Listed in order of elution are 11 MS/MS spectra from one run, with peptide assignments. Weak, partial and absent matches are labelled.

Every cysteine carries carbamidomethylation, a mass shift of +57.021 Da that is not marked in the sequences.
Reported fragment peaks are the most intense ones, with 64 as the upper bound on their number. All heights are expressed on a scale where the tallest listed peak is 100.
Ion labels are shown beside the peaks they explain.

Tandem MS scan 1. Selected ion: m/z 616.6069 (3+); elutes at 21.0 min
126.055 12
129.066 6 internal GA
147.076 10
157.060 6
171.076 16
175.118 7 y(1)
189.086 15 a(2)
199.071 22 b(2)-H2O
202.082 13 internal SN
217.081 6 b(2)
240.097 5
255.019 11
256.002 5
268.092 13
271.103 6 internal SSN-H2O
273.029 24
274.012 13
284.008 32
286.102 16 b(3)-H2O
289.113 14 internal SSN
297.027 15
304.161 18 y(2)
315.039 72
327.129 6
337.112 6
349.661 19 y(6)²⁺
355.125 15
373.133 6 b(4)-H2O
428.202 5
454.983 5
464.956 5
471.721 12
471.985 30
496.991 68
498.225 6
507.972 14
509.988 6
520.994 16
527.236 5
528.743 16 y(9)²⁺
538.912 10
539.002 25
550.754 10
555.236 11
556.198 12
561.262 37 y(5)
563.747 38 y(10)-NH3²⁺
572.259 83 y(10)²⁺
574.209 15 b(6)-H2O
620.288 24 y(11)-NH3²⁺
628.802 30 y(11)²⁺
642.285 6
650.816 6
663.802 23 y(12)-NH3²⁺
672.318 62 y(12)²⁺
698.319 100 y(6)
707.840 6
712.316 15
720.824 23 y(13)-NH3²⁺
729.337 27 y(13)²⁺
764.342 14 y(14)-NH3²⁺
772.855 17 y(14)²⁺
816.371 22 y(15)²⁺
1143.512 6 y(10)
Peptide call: ESSSNSLSN(+0.98)SRHGAEER
Reliability: fairly confident
Runners-up: ESSSNSLSNSR(+0.98)HGAEER (doubtful)
Positional isomers that this scan does not fully resolve.
Mass error: -2.9 ppm
Species: Homo sapiens

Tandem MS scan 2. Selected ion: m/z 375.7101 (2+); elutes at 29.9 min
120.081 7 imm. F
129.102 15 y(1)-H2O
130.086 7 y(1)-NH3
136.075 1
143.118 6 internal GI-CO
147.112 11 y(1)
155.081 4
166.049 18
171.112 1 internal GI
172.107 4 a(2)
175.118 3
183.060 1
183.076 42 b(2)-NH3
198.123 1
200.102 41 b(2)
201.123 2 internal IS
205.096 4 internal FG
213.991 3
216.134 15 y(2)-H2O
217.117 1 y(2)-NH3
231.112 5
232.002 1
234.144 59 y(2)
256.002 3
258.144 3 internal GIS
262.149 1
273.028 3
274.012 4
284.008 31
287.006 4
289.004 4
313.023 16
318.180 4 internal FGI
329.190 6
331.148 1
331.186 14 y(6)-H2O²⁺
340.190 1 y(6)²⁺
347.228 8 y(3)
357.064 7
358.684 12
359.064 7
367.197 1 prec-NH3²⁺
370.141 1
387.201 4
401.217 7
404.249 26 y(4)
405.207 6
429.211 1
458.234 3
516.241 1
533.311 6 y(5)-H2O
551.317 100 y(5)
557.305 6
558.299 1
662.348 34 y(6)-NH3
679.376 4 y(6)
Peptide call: AQFGISK
Reliability: confident
Mass error: -2.1 ppm
Species: Homo sapiens

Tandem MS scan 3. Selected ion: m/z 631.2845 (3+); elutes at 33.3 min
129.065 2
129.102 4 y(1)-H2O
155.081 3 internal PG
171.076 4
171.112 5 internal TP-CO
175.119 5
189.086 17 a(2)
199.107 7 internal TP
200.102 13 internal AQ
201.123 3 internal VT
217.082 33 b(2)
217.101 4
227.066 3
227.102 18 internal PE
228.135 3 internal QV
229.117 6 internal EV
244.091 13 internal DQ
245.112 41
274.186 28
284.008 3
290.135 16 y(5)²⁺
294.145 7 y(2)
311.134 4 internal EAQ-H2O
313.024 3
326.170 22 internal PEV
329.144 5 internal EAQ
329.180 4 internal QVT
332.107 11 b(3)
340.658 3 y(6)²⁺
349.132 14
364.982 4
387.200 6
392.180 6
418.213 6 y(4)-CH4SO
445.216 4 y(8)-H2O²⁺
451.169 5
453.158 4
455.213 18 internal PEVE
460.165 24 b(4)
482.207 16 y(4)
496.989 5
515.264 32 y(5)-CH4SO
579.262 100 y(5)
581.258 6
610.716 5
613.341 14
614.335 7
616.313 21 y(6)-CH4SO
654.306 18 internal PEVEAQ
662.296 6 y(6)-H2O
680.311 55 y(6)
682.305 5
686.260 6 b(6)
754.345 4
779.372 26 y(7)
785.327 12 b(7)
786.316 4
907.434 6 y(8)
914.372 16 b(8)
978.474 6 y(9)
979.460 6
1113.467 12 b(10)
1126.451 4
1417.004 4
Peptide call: SEDQPEVEAQVTPGMM(+15.99)K
Reliability: fairly confident
Runners-up: SEDQPEVEAQVTPGM(+15.99)MK (doubtful)
Positional isomers that this scan does not fully resolve.
Mass error: -1.2 ppm
Species: Homo sapiens

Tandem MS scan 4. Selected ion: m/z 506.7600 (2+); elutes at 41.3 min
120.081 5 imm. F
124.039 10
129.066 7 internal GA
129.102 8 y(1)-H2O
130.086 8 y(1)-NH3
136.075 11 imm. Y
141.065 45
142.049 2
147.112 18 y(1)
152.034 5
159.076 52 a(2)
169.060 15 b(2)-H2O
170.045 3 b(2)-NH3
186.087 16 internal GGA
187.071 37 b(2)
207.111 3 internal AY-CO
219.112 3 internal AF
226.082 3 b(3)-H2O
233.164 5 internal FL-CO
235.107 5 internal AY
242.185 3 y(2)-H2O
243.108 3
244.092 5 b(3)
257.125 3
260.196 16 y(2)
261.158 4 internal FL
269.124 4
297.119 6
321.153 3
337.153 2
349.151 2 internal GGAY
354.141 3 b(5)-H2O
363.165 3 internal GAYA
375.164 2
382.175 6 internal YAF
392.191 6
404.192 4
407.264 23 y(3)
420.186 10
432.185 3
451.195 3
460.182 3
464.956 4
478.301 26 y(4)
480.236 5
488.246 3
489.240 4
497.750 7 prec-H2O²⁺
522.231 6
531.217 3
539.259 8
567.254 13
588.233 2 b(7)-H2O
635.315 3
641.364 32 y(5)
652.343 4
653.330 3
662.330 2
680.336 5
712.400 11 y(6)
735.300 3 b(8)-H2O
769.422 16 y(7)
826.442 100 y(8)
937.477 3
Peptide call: GQ(+0.98)GGAYAFLK
Reliability: fairly confident
Runners-up: GQGGAYAFLK isolated at M+1 (doubtful)
Either deamidation, or the instrument picked a heavier isotope.
Mass error: +2.9 ppm
Species: Homo sapiens

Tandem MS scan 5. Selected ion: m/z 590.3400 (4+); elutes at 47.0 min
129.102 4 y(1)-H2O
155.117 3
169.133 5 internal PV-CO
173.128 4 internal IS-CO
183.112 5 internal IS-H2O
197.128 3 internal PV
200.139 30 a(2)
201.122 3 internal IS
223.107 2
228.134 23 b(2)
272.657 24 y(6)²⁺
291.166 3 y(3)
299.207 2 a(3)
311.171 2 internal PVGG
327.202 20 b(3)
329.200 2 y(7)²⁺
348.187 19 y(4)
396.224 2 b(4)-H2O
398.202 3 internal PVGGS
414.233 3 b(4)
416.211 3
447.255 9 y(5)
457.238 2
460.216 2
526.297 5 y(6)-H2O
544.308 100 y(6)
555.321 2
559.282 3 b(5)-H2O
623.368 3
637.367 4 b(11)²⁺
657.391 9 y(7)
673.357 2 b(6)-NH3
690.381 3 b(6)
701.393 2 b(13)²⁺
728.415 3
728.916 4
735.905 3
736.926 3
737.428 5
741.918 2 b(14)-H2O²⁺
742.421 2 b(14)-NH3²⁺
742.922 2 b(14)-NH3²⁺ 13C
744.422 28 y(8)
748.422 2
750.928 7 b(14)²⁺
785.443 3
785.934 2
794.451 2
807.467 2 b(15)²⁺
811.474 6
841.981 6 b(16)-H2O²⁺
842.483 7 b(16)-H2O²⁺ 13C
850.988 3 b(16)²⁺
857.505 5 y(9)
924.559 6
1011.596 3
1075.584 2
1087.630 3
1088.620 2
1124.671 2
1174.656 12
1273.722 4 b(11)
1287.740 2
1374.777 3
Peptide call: NLVSYLKQKQAAGVISLPVGGSK isolated at M+1
Reliability: fairly confident
Species: Homo sapiens

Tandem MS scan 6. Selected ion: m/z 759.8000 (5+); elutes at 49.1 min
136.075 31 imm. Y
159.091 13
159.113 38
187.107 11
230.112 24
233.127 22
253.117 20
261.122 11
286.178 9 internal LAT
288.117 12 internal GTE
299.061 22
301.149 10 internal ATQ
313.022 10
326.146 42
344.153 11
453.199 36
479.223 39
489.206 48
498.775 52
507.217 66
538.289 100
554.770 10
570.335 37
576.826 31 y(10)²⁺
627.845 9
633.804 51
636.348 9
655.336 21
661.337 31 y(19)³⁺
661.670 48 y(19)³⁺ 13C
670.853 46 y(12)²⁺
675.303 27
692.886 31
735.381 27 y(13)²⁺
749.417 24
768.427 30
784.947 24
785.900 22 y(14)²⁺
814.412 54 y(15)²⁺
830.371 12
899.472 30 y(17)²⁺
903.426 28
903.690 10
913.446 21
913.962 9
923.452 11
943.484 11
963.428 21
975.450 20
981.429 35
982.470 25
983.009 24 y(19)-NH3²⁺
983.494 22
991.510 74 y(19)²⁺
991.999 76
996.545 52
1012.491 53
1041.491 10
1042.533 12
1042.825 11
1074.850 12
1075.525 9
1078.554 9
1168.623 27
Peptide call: IKQGSPNGYAVLLATQATPSGLGTEGMPTVEPGLQRR
Reliability: tentative
Runners-up: RIKQGSPNGYAVLLATQATPSGLGTEGMPTVEPGLQR (doubtful)
The evidence is split between these peptides.

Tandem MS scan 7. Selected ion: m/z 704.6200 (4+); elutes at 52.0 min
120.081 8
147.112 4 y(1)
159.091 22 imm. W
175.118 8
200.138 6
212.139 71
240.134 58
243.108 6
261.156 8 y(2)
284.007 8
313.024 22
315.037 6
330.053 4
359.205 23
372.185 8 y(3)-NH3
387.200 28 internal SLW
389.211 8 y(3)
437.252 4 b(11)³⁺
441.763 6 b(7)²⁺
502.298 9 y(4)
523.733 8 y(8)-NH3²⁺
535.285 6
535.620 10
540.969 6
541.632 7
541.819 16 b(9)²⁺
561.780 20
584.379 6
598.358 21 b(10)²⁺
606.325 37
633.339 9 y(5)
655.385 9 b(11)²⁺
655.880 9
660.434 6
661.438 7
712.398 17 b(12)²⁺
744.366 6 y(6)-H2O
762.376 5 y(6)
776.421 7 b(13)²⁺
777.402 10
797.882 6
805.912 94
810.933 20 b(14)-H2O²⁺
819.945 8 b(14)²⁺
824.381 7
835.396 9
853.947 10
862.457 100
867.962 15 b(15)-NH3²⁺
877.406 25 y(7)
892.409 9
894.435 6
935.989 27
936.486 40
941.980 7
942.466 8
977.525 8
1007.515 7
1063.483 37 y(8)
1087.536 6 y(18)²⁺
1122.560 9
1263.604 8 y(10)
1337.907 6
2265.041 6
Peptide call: KREVQLQTVINNQSLWDEMLQNK isolated at M+1
Reliability: fairly confident
Species: Homo sapiens

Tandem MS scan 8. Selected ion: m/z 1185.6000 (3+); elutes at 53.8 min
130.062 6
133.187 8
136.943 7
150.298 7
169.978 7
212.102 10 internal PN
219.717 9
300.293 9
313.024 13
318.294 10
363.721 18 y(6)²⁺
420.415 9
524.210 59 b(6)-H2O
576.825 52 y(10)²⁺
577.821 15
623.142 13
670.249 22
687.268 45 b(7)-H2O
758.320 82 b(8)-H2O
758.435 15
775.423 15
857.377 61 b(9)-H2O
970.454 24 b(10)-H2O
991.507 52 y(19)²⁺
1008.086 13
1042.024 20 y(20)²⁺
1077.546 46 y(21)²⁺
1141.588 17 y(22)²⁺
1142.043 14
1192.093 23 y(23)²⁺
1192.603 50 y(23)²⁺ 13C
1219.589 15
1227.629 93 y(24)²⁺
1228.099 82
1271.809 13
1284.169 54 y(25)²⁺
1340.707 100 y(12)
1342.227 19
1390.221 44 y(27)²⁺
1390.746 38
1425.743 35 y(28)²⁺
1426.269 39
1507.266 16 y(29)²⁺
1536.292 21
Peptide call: Q(+0.98)GSPNGYAVLLATQATPSGLGTEGMPTVEPGLQRR
Reliability: leaning
Runners-up: QGSPN(+0.98)GYAVLLATQATPSGLGTEGMPTVEPGLQRR (doubtful)
Positional isomers that this scan does not fully resolve.
Species: Homo sapiens

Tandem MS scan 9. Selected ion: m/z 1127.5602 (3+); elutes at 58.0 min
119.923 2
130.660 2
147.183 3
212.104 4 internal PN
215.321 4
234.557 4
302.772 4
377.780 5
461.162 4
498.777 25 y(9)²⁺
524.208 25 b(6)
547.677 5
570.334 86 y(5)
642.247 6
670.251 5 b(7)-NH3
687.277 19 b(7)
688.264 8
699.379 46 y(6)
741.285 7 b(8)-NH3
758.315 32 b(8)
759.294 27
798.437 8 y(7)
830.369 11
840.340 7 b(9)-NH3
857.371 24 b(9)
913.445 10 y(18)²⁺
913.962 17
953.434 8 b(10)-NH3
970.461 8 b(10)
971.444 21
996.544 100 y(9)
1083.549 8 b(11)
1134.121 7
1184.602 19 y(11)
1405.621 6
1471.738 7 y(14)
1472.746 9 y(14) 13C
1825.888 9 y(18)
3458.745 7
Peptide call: (-17.03)-QGSPNGYAVLLATQATPSGLGTEGMPTVEPGLQR
Reliability: fairly confident
Mass error: -3.9 ppm
Species: Homo sapiens

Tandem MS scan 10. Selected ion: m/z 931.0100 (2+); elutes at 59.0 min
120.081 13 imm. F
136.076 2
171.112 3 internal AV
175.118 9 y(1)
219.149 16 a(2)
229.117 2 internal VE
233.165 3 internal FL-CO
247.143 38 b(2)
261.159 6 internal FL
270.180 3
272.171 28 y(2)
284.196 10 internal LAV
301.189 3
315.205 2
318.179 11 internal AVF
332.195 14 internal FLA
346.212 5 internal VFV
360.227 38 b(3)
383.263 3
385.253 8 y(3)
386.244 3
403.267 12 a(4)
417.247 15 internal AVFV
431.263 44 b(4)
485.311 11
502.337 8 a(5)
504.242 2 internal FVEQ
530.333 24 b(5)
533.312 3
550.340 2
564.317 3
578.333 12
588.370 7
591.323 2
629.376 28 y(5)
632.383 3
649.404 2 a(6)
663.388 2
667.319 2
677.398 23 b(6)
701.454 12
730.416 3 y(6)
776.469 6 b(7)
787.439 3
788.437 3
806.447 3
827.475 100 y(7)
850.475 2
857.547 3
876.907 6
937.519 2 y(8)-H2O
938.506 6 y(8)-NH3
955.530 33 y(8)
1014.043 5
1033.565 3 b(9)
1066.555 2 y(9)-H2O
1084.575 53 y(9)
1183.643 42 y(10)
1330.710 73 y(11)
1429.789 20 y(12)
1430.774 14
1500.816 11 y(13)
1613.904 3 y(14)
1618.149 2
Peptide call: VFLAVFVEQPTPFLPR isolated at M+1
Reliability: fairly confident
Species: Homo sapiens

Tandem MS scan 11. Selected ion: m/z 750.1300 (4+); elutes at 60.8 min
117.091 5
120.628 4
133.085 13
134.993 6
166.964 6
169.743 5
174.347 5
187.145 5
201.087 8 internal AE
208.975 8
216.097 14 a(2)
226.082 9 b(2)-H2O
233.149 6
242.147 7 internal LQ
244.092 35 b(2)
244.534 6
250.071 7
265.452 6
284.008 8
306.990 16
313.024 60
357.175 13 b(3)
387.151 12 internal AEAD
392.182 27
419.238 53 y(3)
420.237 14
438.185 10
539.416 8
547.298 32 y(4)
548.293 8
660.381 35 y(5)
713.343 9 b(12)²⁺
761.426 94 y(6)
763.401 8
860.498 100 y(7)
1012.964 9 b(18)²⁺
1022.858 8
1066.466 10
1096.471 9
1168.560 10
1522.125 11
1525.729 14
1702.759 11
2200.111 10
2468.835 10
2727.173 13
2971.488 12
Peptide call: NELNEDEILHFAVAEADNIVTLQPFR
Reliability: fairly confident
Mass error: +1.0 ppm
Species: Homo sapiens

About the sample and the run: The sample under study is from Homo sapiens. Proteins were digested with trypsin. Ion dissociation was performed by HCD.